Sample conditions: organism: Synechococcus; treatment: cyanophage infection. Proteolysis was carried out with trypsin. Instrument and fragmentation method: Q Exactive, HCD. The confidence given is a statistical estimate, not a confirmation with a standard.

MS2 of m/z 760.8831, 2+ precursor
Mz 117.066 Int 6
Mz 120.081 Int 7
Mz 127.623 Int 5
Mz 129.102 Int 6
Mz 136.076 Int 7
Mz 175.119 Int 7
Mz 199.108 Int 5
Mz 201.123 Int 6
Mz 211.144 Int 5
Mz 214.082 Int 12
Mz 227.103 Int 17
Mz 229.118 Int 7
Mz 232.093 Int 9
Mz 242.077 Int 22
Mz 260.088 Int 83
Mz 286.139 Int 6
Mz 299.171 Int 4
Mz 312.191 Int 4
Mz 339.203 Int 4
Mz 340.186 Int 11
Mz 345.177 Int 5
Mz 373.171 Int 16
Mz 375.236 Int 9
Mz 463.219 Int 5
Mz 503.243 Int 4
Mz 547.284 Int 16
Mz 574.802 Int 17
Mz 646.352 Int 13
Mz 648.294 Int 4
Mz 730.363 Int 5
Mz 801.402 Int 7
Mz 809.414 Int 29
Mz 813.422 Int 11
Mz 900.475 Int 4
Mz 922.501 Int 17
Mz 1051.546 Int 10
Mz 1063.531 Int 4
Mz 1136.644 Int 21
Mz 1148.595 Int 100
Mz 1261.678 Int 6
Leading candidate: [Carbamidomethyl]-SDLPEIYVGDTVR
Estimated probability: 0.65
Next best: SD[Carbamidomethyl]LPEIYVGDTVR (prob. 0.05)
Localization is not certain.
Matched peaks, assuming the first: a(1) (117.066), Imm-Y (136.076), y(1) (175.119), PE-28 internal (199.108), TV internal (201.123), LP internal (211.144), PE internal (227.103), DL internal (229.118), a(2) (232.093), b(2)-18 (242.077), b(2) (260.088), LPE internal (340.186), a(3) (345.177), b(3) (373.171), y(3) (375.236), y(5) (547.284), y(10)^2+ (574.802), y(6) (646.352), y(7) (809.414), y(8) (922.501), y(9) (1051.546), y(10) (1148.595), y(11) (1261.678)